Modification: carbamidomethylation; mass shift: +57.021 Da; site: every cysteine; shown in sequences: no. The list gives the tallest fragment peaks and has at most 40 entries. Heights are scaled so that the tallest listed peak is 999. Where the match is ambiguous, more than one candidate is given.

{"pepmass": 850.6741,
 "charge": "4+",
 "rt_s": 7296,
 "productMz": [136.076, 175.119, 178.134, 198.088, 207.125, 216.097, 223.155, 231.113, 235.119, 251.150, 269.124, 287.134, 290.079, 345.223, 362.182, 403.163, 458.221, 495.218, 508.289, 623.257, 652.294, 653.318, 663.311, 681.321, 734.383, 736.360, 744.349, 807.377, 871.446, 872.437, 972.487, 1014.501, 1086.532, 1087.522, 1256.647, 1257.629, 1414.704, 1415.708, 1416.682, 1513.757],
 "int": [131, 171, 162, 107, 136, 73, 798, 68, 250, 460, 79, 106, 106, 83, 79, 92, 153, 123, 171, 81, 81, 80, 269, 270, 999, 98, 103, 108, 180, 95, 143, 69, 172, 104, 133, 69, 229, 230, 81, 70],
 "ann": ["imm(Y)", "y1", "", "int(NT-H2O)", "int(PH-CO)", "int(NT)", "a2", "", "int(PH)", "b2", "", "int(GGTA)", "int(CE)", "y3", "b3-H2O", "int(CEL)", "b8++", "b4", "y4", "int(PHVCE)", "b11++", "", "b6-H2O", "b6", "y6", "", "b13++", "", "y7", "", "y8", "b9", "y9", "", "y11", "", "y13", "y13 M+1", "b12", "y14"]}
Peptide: HIEDSVPHVCELALGGTAVGTGLNTHPEYAVR
Confidence: 99%
Chemical formula: C147H231N43O48S
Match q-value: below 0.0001
Source protein: Fumarate hydratase class II (fumC, B4EVY7)
Taxon: Proteus mirabilis
Neutral mass: 3398.667 Da
Residues whose order the peaks leave open: H1-I2, E3-D4, S5-V6, P7-H8, C10-E11, L14-A18, G20-T21, G22-L23, P27-E28, A30-V31

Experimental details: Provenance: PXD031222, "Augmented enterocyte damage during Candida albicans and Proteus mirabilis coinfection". Organisms in this study: Candida albicans and Proteus mirabilis HI4320. Experimental condition: strain: HI4320; medium: KBM cell culture medium; treatment: none (unconditioned medium); time: 5 h. Protease used: trypsin. Data were collected on Q Exactive HF.